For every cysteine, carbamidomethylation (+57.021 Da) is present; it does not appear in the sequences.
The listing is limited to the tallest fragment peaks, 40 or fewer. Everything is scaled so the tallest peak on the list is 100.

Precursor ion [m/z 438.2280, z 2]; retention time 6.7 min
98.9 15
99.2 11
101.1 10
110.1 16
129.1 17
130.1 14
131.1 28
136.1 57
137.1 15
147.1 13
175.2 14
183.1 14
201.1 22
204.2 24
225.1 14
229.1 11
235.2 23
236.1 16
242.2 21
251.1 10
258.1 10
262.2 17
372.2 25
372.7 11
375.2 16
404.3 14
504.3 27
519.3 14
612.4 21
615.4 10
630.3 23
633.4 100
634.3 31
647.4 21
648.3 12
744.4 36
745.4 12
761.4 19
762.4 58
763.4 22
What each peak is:
147.1,y1 +K
204.2,y2 +G
404.3,y4 +SL
519.3,y5 +D
647.4,y6 +Q
762.4,y7 +D
229.1,b2 +LD
129.1,y1-H2O
630.3,y6-NH3
201.1,a2
763.4,y7 isotope
Leading candidate: LDQDSLGK - 99%
Elemental formula: C36H62N10O15; Theoretical neutral mass: 874.4396 Da; Error: +2.1 ppm; Matched intensity: 28%; Organism: Nitrosopumilus maritimus; Order not fixed by the main ion series: S5-L6

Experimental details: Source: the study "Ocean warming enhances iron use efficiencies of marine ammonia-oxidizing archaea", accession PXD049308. The sample originates from Nitrosopumilus maritimus SCM1. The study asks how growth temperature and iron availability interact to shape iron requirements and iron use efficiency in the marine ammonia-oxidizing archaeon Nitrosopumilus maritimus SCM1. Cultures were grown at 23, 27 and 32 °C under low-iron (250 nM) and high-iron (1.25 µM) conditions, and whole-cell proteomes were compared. Sample details: strain: SCM1; material: whole cells; medium: trace metal clean medium with 1 mM ammonia. The peptides result from digestion with trypsin. Instrument for these spectra: Orbitrap Fusion. MS2 resolution: low (0.5 m/z tolerance).